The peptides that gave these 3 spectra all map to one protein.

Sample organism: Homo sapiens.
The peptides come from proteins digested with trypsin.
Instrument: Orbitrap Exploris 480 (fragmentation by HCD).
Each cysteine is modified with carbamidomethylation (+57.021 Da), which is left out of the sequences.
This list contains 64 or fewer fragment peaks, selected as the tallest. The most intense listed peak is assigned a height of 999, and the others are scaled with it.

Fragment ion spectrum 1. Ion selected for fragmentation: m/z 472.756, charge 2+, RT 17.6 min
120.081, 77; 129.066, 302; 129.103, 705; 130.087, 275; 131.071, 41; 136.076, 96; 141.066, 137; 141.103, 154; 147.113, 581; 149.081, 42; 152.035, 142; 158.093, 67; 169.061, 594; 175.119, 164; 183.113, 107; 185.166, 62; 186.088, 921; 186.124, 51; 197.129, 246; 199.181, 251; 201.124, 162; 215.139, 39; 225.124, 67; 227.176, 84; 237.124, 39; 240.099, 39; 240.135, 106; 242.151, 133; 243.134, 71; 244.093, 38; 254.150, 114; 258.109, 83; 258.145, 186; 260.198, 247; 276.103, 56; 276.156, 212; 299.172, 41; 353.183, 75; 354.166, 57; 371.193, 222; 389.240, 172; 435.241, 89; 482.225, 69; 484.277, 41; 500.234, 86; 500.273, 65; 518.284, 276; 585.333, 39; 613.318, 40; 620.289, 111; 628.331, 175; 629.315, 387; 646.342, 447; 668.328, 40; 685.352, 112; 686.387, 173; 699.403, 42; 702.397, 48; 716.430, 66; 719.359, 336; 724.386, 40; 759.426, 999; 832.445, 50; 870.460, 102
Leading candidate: GQIQELEK 99%
Annotation: 129.103 -> y1-H2O+; 130.087 -> y1-NH3+; 147.113 -> y1+; 158.093 -> a2+; 169.061 -> b2-NH3+; 186.088 -> b2+; 215.139 -> internal EL-CO; 225.124 -> internal EL-H2O; 240.099 -> internal QE-H2O; 242.151 -> internal QI; 243.134 -> internal EL; 258.109 -> internal QE; 258.145 -> y2-H2O+; 276.156 -> y2+; 299.172 -> b3+; 353.183 -> internal IQE-H2O; 371.193 -> internal IQE; 389.240 -> y3+; 435.241 -> y7-H2O++; 484.277 -> internal IQEL; 500.234 -> internal QELE; 500.273 -> y4-H2O+; 518.284 -> y4+; 628.331 -> y5-H2O+; 629.315 -> y5-NH3+; 646.342 -> y5+; 759.426 -> y6+; 870.460 -> y7-NH3+

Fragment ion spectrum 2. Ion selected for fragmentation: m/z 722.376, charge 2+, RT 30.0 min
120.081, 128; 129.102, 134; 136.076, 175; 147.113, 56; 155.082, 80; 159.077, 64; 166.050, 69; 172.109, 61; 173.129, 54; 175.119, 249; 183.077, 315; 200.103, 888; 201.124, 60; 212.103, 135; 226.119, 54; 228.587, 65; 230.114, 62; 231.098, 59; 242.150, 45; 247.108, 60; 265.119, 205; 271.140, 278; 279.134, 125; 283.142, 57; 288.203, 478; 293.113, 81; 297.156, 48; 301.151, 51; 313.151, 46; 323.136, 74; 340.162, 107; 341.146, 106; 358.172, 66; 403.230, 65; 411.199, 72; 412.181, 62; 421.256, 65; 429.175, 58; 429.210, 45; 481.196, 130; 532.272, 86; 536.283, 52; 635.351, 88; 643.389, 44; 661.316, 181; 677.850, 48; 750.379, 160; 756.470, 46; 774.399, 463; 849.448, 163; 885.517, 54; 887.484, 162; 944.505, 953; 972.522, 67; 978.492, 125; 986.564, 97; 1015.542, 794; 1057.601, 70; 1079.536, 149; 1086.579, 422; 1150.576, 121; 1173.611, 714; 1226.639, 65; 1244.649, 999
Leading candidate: AQASAAGILEEDLR 99%
Annotation: 159.077 -> internal AS; 172.109 -> a2+; 175.119 -> y1+; 183.077 -> b2-NH3+; 200.103 -> b2+; 212.103 -> internal ASA-H2O; 230.114 -> internal ASA; 242.150 -> internal AGI; 271.140 -> b3+; 288.203 -> y2+; 301.151 -> internal ASAA; 340.162 -> b4-H2O+; 341.146 -> b4-NH3+; 358.172 -> b4+; 403.230 -> y3+; 411.199 -> b5-H2O+; 412.181 -> b5-NH3+; 429.210 -> b5+; 532.272 -> y4+; 661.316 -> y5+; 677.850 -> y13-H2O++; 774.399 -> y6+; 887.484 -> y7+; 944.505 -> y8+; 1015.542 -> y9+; 1086.579 -> y10+; 1173.611 -> y11+; 1226.639 -> y12-H2O+; 1244.649 -> y12+

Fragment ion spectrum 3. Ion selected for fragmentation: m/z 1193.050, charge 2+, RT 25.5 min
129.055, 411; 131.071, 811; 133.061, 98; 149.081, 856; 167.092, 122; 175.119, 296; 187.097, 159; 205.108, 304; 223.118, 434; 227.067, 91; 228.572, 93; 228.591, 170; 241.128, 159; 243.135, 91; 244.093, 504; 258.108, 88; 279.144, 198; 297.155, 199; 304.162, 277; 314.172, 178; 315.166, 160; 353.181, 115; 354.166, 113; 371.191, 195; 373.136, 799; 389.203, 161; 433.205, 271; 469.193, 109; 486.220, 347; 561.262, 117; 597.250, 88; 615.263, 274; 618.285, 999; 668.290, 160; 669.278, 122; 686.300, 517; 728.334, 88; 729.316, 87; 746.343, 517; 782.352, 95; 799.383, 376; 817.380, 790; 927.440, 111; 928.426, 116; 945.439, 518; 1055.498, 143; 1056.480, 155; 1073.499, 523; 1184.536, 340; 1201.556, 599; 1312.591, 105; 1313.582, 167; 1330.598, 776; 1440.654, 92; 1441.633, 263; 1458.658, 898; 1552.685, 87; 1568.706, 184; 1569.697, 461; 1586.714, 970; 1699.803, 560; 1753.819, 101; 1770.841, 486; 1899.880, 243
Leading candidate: DQELEALQQEQQQAQGQEER 99%
Annotation: 175.119 -> y1+; 227.067 -> b2-NH3+; 243.135 -> internal EL; 244.093 -> b2+; 258.108 -> internal QE; 304.162 -> y2+; 314.172 -> internal LEA; 353.181 -> internal QEL-H2O; 371.191 -> internal QEL; 373.136 -> b3+; 433.205 -> y3+; 469.193 -> b4-NH3+; 486.220 -> b4+; 561.262 -> y4+; 597.250 -> b5-H2O+; 615.263 -> b5+; 618.285 -> y5+; 668.290 -> b6-H2O+; 669.278 -> b6-NH3+; 686.300 -> b6+; 728.334 -> y6-H2O+; 729.316 -> y6-NH3+; 746.343 -> y6+; 782.352 -> b7-NH3+; 799.383 -> b7+; 817.380 -> y7+; 927.440 -> b8+; 945.439 -> y8+; 1055.498 -> b9+; 1056.480 -> y9-NH3+; 1073.499 -> y9+; 1184.536 -> b10+; 1201.556 -> y10+; 1312.591 -> b11+; 1313.582 -> y11-NH3+; 1330.598 -> y11+; 1440.654 -> b12+; 1441.633 -> y12-NH3+; 1458.658 -> y12+; 1568.706 -> b13+; 1569.697 -> y13-NH3+; 1586.714 -> y13+; 1699.803 -> y14+; 1753.819 -> y15-NH3+; 1770.841 -> y15+; 1899.880 -> y16+

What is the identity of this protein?
Centrosome-associated protein CEP250 (CEP250, Q9BV73).